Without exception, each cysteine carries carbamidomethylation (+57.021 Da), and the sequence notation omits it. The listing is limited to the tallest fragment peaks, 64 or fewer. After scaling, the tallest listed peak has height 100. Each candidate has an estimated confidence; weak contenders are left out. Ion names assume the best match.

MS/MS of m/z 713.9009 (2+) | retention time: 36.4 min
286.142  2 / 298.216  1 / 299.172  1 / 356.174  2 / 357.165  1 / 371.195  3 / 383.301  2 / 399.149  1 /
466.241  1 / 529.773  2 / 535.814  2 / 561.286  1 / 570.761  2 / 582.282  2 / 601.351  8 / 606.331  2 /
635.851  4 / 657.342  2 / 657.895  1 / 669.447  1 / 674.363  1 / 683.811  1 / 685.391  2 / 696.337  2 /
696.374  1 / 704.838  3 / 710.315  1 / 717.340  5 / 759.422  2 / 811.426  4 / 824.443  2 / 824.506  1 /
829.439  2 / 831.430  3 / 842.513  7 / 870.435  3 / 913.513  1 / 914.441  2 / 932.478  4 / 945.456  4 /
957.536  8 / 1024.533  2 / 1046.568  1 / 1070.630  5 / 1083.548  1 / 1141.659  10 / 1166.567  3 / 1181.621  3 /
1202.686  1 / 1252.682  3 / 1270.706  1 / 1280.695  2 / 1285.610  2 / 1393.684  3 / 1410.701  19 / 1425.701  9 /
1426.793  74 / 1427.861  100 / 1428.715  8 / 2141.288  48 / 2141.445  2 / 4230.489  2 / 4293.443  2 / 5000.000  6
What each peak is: y7 at 842.513, y8 at 957.536, y9 at 1070.630, y9^2 at 535.814, y10 at 1141.659, y11 at 1270.706, y11^2 at 635.851, y12^2 at 685.391, b3 at 286.142, b8 at 870.435, b11 at 1181.621, b12 at 1280.695, y7-H2O at 824.506, y11-H2O at 1252.682, precursor at 1426.793
Sequence: GVEAIDERPTLVK (confidence 0.90)
Formula: C62H107N17O21
Calculated mass: 1425.7827 Da
Error: +3.2 ppm
Intensity explained: 31%
Backbone bonds with an ion: 9 of 12
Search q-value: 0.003
Precursor neutral mass: 1425.787 Da

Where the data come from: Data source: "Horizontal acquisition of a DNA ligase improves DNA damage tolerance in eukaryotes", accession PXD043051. Organism(s): Adineta vaga. Sample details: material: whole animal soluble protein extract. The proteins were cleaved with trypsin. The spectra were recorded on timsTOF Pro.